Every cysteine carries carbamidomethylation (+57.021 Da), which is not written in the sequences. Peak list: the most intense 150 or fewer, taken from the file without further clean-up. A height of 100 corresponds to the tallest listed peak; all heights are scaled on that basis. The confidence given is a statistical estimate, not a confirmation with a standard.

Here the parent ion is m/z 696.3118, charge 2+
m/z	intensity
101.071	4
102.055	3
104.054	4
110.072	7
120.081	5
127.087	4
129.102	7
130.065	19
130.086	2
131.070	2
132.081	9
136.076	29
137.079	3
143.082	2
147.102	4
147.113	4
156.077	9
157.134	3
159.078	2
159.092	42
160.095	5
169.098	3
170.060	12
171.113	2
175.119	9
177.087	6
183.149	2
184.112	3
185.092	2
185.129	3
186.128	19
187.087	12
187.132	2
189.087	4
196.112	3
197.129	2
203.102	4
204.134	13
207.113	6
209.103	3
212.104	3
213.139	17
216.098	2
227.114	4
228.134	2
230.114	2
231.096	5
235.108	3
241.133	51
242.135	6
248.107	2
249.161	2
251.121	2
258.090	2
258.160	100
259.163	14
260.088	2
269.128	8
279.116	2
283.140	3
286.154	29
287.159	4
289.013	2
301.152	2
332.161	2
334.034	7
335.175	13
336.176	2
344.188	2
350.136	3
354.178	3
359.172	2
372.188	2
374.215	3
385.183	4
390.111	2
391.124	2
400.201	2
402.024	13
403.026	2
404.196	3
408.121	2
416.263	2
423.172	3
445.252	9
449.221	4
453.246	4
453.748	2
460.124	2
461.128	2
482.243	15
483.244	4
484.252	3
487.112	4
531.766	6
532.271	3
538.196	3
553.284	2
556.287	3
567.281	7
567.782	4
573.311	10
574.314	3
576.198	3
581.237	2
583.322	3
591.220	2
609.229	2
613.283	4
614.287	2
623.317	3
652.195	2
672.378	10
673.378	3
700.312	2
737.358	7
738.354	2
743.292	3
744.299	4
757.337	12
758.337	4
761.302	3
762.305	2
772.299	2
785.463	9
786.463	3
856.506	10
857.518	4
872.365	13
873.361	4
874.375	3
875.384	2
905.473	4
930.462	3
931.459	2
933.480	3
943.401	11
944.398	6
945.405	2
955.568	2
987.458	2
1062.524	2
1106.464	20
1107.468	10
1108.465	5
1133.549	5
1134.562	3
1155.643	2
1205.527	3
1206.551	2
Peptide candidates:
  WVYADGSMFMGK: 0.99
Modified residues: none; Calculated mass: 1390.6050 Da; Precursor mass error: +2.9 ppm; Explained intensity: 45%; Backbone bonds with an ion: 11 of 11; Protein match: Radial spoke protein 10 (RSP10, Q27YU4); Residues: 156-167; Taxon: Chlamydomonas reinhardtii; Order not fixed by the main ion series: none
Identified fragments: 147.113 [y1], 204.134 [y2], 335.175 [y3], 482.243 [y4], 613.283 [y5], 700.312 [y6], 757.337 [y7], 872.365 [y8], 943.401 [y9], 1106.464 [y10], 1205.527 [y11], 286.154 [b2], 449.221 [b3], 129.102 [y1-H2O], 130.086 [y1-NH3], 258.160 [a2], 207.113 [internal-YA-CO], 235.108 [internal-YA], 251.121 [internal-MF-CO], 260.088 [internal-DGS], 279.116 [internal-MF], 350.136 [internal-YAD], 423.172 [internal-GSMF], 104.054 [imm(M)], 120.081 [imm(F)], 136.076 [imm(Y)], 159.092 [imm(W)], 137.079 [imm(Y) iso1], 160.095 [imm(W) iso1], 259.163 [a2 iso1], 287.159 [b2 iso1], 336.176 [y3 iso1], 483.244 [y4 iso1], 614.287 [y5 iso1], 758.337 [y7 iso1], 873.361 [y8 iso1], 944.398 [y9 iso1], 945.405 [y9 iso2], 1107.468 [y10 iso1], 1108.465 [y10 iso2]

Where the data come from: The origin of the sample is Chlamydomonas reinhardtii. The study asks how different transition zone proteins control the protein composition of cilia in Chlamydomonas reinhardtii. Cilia were isolated from wild type and three transition zone mutants (tctn1, cep290, nphp4) and profiled by label-free proteomics. Conditions of this sample: strain: 21gr (CC-1690, mt+); genotype: wild type; material: cilia. Protease for the digest: trypsin. Mass spectrometer: Q Exactive HF. Fragmentation method: HCD.